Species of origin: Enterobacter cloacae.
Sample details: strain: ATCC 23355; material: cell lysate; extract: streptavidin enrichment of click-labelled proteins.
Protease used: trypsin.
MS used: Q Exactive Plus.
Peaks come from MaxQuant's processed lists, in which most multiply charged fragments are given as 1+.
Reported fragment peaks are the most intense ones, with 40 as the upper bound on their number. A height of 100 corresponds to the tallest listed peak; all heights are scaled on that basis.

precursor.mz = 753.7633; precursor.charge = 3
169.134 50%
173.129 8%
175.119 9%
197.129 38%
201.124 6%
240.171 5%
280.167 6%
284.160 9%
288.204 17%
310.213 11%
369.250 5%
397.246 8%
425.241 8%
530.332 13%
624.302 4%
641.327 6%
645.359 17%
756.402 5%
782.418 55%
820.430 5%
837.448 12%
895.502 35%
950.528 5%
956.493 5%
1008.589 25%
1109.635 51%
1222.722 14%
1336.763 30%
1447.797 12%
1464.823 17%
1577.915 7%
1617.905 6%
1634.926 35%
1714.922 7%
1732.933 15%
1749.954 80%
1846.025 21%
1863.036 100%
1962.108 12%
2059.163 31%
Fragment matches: y1 175.119, y2 288.204, y4 530.332, y5 645.359, y6 782.418, y7 895.502, y8 1008.589, y9 1109.635, y10 1222.722, y11 1336.763, y12 1464.823, y13 1577.915, y14 1634.926, y15 1749.954, y16 1863.036, y17 1962.108, y18 2059.163, b2 201.124, b4 397.246, y12-NH3 1447.797, y14-NH3 1617.905, y15-NH3 1732.933, y16-NH3 1846.025, b3-H2O 280.167, a2 173.129, a4 369.250, int. PV-CO 169.134, int. PV 197.129, int. SPV 284.160, int. PVL 310.213, int. PVLN(deam) 425.241
Best match: LSPVLN(deam)GLQNLTLLHDLELR (fairly confident)
Elemental formula: C101H171N27O31 | Theoretical neutral mass: 2258.2634 Da | Matched intensity: 93% | Backbone bonds with an ion: 17 of 19 | Precursor neutral mass: 2258.268 Da | Order taken from the database: L1-S2, L17-E18